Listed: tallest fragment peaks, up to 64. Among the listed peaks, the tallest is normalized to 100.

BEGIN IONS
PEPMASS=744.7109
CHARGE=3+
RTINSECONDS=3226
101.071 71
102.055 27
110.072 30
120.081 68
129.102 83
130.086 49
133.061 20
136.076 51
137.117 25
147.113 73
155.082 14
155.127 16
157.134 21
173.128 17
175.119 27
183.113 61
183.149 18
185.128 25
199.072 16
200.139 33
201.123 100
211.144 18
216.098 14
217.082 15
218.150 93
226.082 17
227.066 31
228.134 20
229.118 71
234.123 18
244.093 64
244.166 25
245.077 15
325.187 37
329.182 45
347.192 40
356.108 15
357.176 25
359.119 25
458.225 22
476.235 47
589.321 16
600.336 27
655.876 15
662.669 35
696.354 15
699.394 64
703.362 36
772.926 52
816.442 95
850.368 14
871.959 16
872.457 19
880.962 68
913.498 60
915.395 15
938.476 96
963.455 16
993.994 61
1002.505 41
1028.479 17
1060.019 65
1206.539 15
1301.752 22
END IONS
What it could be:
1) LDQDESFSQRLPLNIEEAK: 0.99
Elemental formula: C96H154N26O35 | Theoretical neutral mass: 2231.1070 Da | From protein: Apoptotic protease-activating factor 1 (APAF1, O14727) | Neutral mass: 2231.111 Da
Explained peaks: 101.07 imm. Q | 102.06 imm. E | 120.08 imm. F | 129.10 y1-18 | 130.09 y1-17 | 147.11 y1 | 183.15 internal-LP-28 | 199.07 internal-ES-18 | 200.14 y2-18 | 201.12 a2 | 211.14 internal-LP | 216.10 internal-SQ | 217.08 internal-ES | 218.15 y2 | 227.07 internal-DE-18 | 228.13 internal-LN | 229.12 b2 | 244.09 internal-DQ | 245.08 internal-DE | 325.19 internal-PLN | 329.18 a3 | 347.19 y3 | 357.18 b3 | 359.12 internal-DQD | 458.23 y4-18 | 476.24 y4 | 589.32 y5 | 655.88 y11^2 | 696.35 internal-PLNIEE | 699.39 y12^2 | 703.36 y6 | 772.93 y13^2 | 816.44 y7 | 871.96 y15-18^2 | 872.46 y15-17^2 | 880.96 y15^2 | 913.50 y8 | 938.48 y16^2 | 993.99 y17-17^2 | 1002.51 y17^2 | 1060.02 y18^2 | 1206.54 b10

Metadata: The biological material was derived from Homo sapiens. Experimental condition: strain: HEK293; material: cells; extract: total proteome; method: SILAC labelling; fraction: 03. The peptides come from proteins digested with trypsin. The fragments were produced by HCD.